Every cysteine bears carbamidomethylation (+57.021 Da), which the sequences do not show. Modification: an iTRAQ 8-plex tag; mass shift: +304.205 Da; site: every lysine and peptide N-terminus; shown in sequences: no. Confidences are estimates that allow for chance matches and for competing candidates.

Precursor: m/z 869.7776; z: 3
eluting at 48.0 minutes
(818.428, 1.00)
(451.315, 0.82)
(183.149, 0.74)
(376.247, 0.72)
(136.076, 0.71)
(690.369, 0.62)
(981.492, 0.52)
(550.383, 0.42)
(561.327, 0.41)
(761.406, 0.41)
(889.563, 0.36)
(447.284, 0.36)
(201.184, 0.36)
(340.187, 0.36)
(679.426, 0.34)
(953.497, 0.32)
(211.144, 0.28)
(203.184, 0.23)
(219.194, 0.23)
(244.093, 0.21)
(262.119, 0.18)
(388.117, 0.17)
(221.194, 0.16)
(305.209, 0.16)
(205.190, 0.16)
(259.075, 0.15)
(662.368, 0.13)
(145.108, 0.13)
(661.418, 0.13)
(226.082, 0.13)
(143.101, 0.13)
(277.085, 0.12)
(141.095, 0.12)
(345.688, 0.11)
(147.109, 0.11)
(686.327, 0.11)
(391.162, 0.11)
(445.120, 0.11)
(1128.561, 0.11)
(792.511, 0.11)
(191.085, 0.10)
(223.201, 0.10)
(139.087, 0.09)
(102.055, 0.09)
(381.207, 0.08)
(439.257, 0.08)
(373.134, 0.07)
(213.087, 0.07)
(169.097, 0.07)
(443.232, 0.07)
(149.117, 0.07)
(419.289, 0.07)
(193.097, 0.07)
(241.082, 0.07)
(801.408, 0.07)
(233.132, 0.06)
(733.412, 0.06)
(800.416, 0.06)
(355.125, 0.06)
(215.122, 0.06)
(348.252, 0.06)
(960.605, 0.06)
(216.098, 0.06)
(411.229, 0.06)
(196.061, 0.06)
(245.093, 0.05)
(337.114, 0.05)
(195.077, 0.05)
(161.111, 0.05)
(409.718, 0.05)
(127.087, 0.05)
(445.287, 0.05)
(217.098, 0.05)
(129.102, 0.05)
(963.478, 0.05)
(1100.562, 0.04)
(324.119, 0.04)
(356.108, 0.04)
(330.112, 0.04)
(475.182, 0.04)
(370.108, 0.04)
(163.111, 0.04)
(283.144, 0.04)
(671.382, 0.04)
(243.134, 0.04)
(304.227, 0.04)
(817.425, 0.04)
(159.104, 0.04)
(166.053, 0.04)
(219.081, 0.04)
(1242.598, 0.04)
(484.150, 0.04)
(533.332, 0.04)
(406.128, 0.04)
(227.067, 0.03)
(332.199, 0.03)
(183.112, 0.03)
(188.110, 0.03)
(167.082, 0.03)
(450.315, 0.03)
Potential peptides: {"AANEAGYFNEEM[Oxidation]APIEVK": "confident"}
PTMs: oxidation on M12
Elemental formula: C101[13C]14H179N27[15N]2O37S
Matched intensity: 75%
Bond coverage: 15 of 17
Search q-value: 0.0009
Source protein: 3-ketoacyl-CoA thiolase, mitochondrial (Acaa2, P13437)
Residues: 192-209
Peak labels: 102.055 E immonium | 136.076 Y immonium | 169.097 internal-AP | 183.149 internal-PI-CO | 191.085 internal-M[Oxidation]A-CO | 211.144 internal-PI | 216.098 internal-NE-CO | 219.081 internal-M[Oxidation]A | 226.082 internal-NE-H2O | 243.134 internal-IE | 244.093 internal-NE | 245.093 internal-NE M+1 | 259.075 internal-EM[Oxidation]-H2O | 262.119 internal-FN | 277.085 internal-EM[Oxidation] | 305.209 whole tag | 340.187 internal-PIE | 348.252 a1 | 355.125 internal-NEE-H2O | 373.134 internal-NEE | 376.247 b1 | 388.117 internal-EEM[Oxidation]-H2O | 391.162 internal-FNE | 406.128 internal-EEM[Oxidation] | 411.229 internal-APIE | 419.289 a2 | 439.257 internal-PIEV | 445.287 y5++ | 447.284 b2 | 451.315 y1 | 533.332 a3 | 550.383 y2 | 561.327 b3 | 661.418 y3-H2O | 662.368 a4 | 679.426 y3 | 690.369 b4 | 733.412 a5 | 761.406 b5 | 792.511 y4 | 800.416 b6-H2O | 801.408 b6-NH3 | 818.428 b6 | 889.563 y5 | 953.497 a7 | 960.605 y6 | 963.478 b7-H2O | 981.492 b7 | 1100.562 a8 | 1128.561 b8 | 1242.598 b9

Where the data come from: The sample originates from Rattus rattus. Recorded for this sample: material: INS-1E insulinoma cells; strain: INS-1E. Peptides were generated by digestion with trypsin. Run on LTQ Orbitrap Velos, fragmented with HCD.